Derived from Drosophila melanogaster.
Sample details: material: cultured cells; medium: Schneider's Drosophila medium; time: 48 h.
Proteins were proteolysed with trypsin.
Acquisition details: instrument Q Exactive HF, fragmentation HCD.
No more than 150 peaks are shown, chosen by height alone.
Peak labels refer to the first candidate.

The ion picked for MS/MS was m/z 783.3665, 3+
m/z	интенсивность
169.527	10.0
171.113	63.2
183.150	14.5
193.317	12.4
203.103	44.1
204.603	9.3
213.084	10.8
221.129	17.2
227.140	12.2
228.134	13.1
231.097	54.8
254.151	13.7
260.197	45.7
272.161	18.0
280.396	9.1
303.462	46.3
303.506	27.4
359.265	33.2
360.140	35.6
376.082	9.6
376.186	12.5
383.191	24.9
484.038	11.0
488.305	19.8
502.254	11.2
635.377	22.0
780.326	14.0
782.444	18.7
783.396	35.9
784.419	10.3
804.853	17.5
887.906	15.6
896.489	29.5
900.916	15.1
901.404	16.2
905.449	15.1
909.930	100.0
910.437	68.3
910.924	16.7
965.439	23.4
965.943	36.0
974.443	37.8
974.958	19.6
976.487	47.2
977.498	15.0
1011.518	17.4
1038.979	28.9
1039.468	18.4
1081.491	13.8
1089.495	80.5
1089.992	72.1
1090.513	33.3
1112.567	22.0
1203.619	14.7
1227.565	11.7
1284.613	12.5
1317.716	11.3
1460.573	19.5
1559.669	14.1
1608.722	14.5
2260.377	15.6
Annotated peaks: none made
Interpretation: not identified
Neutral mass: 2347.078 Da